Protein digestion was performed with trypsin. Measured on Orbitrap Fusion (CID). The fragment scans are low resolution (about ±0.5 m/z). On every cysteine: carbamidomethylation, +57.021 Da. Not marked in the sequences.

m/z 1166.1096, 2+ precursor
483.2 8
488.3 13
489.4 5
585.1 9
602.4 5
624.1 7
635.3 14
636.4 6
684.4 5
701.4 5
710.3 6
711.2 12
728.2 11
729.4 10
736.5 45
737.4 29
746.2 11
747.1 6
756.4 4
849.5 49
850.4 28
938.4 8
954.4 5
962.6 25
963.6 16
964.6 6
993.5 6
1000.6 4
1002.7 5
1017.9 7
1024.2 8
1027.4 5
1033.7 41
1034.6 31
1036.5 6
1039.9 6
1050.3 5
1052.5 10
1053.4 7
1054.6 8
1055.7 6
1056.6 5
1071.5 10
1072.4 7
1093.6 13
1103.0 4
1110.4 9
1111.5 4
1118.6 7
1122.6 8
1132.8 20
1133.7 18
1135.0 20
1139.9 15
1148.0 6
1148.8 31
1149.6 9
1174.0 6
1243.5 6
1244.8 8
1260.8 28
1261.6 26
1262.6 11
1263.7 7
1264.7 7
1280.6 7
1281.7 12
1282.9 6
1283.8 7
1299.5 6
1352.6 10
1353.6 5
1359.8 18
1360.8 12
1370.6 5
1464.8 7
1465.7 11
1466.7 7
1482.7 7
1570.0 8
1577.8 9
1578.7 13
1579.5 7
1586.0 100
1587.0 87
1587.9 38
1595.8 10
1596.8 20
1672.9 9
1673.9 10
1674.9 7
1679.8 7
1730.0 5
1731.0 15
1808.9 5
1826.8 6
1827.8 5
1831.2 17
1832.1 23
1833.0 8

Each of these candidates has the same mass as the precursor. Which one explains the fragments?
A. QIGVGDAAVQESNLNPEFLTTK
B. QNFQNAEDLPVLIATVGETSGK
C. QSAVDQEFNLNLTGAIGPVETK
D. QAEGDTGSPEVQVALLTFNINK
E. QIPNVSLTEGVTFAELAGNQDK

The answer is D, QAEGDTGSPEVQVALLTFNINK.

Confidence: confident
What each peak is: 1586.0 y14, 1587.0 y14 isotope, 849.5 y7, 736.5 y6, 1033.7 y9, 1034.6 y9 isotope, 850.4 y7 isotope, 1260.8 y11, 1261.6 y11 isotope, 962.6 y8, 1832.1 y17 isotope, 1132.8 y10, 1133.7 y10 isotope, 1359.8 y12, 1831.2 y17, 963.6 y8 isotope, 635.3 y5, 488.3 y4, 1281.7 b13-NH3, 1360.8 y12 isotope, 746.2 b8, 1465.7 b15-NH3, 1673.9 y15 isotope, 1071.5 b11, 1595.8 b16, 1352.6 b14-NH3, 1672.9 y15, 585.1 b6-NH3, 1577.8 b16-H2O, 483.2 b5-H2O, 1054.6 b11-NH3, 1466.7 b15-NH3 isotope, 1464.8 b15-H2O, 1072.4 b11 isotope, 1679.8 b17-NH3, 1280.6 b13-H2O, 1482.7 b15, 1055.7 b11-NH3 isotope, 636.4 y5 isotope, 747.1 b8 isotope, 602.4 b6, 1353.6 b14-NH3 isotope, 1730.0 y16, 954.4 b10-H2O, 489.4 y4 isotope